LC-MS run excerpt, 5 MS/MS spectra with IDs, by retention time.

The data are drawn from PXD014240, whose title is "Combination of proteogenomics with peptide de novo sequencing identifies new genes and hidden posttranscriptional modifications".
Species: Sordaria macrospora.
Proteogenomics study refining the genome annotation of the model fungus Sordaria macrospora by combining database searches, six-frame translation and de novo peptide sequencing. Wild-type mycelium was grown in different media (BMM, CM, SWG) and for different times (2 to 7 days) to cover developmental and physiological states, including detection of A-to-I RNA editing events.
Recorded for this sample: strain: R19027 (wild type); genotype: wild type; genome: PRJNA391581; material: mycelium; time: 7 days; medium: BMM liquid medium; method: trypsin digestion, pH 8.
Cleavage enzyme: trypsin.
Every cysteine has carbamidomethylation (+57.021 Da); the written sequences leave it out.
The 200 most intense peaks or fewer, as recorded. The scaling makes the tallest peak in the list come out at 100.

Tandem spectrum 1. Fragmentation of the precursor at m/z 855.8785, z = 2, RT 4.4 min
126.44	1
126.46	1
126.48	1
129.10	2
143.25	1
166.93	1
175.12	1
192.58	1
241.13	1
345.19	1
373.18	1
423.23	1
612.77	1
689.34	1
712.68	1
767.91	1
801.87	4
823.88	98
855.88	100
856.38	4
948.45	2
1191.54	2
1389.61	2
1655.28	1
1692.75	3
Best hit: TRDM(+15.99)GGEASTHEFTR (strong)
Interpreted peaks: 175.12: y1; 241.13: b2-17; 345.19: a3; 373.18: b3; 423.23: y3; 689.34: y5; 823.88: p-64^2; 855.88: p^2; 856.38: p^2 M+1; 948.45: y8; 1191.54: y11; 1389.61: y13-64

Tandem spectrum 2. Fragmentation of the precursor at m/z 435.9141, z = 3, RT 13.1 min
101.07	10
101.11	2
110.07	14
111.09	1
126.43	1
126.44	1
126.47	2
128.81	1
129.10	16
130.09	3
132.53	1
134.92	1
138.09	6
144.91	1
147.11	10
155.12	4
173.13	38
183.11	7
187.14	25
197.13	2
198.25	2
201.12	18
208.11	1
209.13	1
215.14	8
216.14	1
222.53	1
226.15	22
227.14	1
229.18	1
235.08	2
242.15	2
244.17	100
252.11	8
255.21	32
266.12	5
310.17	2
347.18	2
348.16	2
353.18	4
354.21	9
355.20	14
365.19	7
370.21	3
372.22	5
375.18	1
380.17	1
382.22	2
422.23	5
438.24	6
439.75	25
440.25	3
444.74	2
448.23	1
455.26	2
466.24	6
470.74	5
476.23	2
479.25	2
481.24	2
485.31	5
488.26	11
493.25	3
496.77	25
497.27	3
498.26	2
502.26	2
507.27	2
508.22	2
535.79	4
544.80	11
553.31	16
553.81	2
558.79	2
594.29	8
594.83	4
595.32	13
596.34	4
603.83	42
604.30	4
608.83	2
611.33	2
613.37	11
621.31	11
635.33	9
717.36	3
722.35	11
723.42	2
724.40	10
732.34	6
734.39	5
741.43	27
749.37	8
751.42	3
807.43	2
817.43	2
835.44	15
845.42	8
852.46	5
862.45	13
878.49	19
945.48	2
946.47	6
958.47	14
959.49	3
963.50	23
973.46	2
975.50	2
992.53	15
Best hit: VTLNHQQLQPK (very strong)
Interpreted peaks: 101.07: immonium Q; 101.11: immonium K; 110.07: immonium H; 129.10: y1-18; 130.09: y1-17; 147.11: y1; 173.13: a2; 183.11: b2-18; 187.14: int TL-28; 197.13: int TL-18; 201.12: b2; 215.14: int TL; 216.14: int TL M+1; 226.15: y2-18; 227.14: y2-17; 242.15: int QL; 244.17: y2; 252.11: int NH; 266.12: int HQ; 354.21: y3-18; 355.20: y3-17; 365.19: int LNH; 370.21: int QQL; 372.22: y3; 380.17: int NHQ; 439.75: y7^2; 440.25: y7^2 M+1; 466.24: int TLNH; 485.31: y4; 488.26: y8-17^2; 493.25: int LNHQ; 496.77: y8^2; 497.27: y8^2 M+1; 507.27: int HQQL; 508.22: int NHQQ; 544.80: y9-17^2; 553.31: y9^2; 553.81: y9^2 M+1; 594.83: y10-18^2; 595.32: y10-17^2; 596.34: y5-17; 603.83: y10^2; 613.37: y5; 724.40: y6-17; 741.43: y6; 878.49: y7; 975.50: y8-17; 992.53: y8

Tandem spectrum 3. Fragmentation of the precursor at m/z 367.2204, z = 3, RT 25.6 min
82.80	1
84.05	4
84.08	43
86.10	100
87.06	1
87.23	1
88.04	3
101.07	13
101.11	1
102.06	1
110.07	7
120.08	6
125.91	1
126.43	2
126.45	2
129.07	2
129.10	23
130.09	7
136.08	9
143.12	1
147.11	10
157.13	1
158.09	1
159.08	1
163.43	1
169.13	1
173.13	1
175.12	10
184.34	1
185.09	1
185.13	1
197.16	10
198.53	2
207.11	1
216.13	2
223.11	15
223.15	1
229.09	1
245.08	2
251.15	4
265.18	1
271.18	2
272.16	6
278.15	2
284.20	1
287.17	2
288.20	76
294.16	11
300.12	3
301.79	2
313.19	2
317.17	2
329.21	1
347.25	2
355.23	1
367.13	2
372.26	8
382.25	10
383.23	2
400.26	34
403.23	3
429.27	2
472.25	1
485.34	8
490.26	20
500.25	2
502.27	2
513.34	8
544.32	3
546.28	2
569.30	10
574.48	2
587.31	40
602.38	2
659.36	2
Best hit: KSALIPSDIR (very strong)
Interpreted peaks: 84.08: immonium K-17; 86.10: immonium L/I; 88.04: immonium D; 101.11: a1; 157.13: int AL-28; 158.09: y1-17; 159.08: int SA; 175.12: y1; 185.09: int PS; 185.13: int AL; 216.13: b2; 271.18: y2-17; 272.16: int SAL; 287.17: b3; 288.20: y2; 294.16: y5^2; 300.12: int PSD; 372.26: a4; 382.25: b4-18; 383.23: b4-17; 400.26: b4; 403.23: y3; 472.25: y4-18; 485.34: a5; 490.26: y4; 513.34: b5; 569.30: y5-18; 587.31: y5

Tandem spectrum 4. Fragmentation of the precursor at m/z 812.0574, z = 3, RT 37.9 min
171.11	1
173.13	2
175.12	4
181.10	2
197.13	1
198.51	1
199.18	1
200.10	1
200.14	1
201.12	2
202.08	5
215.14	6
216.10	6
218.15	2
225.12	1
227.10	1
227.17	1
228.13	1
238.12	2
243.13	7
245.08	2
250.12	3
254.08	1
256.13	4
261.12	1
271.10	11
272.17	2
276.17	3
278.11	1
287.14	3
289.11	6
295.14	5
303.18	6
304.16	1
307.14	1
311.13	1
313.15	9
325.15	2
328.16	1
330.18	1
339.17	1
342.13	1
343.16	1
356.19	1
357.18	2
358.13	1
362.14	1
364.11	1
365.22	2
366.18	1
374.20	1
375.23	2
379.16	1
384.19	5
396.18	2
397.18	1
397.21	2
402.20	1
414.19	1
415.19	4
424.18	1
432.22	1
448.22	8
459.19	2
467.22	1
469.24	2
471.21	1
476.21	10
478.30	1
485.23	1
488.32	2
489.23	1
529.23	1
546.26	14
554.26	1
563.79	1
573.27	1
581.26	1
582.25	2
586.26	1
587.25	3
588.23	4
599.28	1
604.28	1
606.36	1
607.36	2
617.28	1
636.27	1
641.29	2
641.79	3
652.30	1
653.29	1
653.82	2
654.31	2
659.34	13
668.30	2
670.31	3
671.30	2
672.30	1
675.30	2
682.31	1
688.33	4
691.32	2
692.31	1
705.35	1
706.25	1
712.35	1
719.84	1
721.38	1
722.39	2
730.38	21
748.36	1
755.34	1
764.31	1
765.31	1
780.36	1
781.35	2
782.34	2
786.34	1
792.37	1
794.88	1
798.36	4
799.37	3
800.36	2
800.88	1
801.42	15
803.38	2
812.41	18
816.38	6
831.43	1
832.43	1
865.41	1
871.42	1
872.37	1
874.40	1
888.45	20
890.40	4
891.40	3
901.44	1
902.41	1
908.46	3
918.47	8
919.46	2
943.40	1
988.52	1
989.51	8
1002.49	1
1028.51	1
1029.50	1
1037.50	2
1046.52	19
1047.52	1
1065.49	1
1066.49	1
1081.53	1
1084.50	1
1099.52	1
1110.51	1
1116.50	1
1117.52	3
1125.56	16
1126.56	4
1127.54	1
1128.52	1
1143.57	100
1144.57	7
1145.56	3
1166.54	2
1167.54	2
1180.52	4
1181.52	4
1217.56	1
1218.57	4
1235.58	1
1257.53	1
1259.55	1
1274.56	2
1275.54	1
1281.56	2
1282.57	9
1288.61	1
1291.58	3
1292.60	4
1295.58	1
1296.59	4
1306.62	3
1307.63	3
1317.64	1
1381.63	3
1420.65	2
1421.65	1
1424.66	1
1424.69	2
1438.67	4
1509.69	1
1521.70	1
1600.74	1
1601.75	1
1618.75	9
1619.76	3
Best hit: SNSISQAQPTNYPGTSAAINEQR (very strong)
Interpreted peaks: 173.13: int SI-28; 175.12: y1; 200.10: int QA; 200.14: int IN-28; 201.12: int SI; 202.08: b2; 216.10: int SQ; 228.13: int IN; 238.12: int PGT-18; 250.12: int NY-28; 256.13: int PGT; 261.12: a3; 271.10: b3-18; 278.11: int NY; 287.14: int SQA; 289.11: b3; 295.14: int PTN-18; 303.18: y2; 313.15: int PTN; 328.16: int QAQ; 330.18: y5^2; 339.17: int INE-18; 343.16: int PGTS; 357.18: int INE; 374.20: a4; 379.16: int TNY; 384.19: b4-18; 402.20: b4; 414.19: int PGTSA; 415.19: y3-17; 432.22: y3; 471.21: b5-18; 476.21: int PTNY; 489.23: b5; 529.23: y4-17; 546.26: y4; 599.28: b6-18; 617.28: b6; 653.82: y12^2; 659.34: y5; 670.31: b7-18; 671.30: b7-17; 688.33: b7; 730.38: y6; 801.42: y7; 816.38: b8; 865.41: y16-17^2; 871.42: y8-17; 888.45: y8; 1028.51: y10-18; 1029.50: y10-17; 1046.52: y10; 1047.52: y10 M+1; 1110.51: b11-18; 1125.56: y11-18; 1126.56: y11-18 M+1; 1128.52: b11; 1143.57: y11; 1144.57: y11 M+1; 1274.56: b12-17; 1291.58: b12; 1601.75: y15-17
Probable co-eluting peptide: EIVTNM(+15.99)SNNDLVTR [z=2] - 243.13: b2; 276.17: y2; 375.23: y3; 488.32: y4; 831.43: y7; 918.47: y8

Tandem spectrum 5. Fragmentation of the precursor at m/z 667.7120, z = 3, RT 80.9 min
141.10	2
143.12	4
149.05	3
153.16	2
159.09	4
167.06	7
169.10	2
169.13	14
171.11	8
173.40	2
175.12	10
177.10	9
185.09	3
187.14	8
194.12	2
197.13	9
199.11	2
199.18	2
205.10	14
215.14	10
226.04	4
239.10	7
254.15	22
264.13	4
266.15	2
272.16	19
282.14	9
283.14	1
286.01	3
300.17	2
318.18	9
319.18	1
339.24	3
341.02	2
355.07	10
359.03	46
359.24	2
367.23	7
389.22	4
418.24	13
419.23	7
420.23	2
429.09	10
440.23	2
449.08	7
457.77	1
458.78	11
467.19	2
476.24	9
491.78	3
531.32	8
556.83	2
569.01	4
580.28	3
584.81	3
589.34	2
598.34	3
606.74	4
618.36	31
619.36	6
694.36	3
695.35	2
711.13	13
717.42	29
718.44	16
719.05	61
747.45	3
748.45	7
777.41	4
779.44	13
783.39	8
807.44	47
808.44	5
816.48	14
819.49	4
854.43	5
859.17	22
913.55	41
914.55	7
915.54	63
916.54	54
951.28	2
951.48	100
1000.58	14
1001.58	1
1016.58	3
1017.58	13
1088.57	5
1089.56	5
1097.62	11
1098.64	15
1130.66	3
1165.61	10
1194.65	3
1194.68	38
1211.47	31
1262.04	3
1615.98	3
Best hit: KVDFFGLPPSPVVSLATAR (very strong)
Interpreted peaks: 175.12: y1; 254.15: int SLA-18; 264.13: int PPS-18; 272.16: int SLA; 282.14: int PPS; 418.24: y4; 467.19: int DFFG; 491.78: y10-18^2; 531.32: y5; 584.81: b11-17^2; 618.36: y6; 619.36: y6 M+1; 694.36: b6; 717.42: y7; 779.44: a7; 807.44: b7; 808.44: b7 M+1; 816.48: y8; 913.55: y9; 914.55: y9 M+1; 1000.58: y10; 1001.58: y10 M+1; 1088.57: b10; 1089.56: b10 M+1; 1097.62: y11; 1194.68: y12
Probable co-eluting peptide: GFLTPAGFGVVLR [z=2] - 205.10: b2; 318.18: b3; 419.23: b4; 747.45: y7; 915.54: y9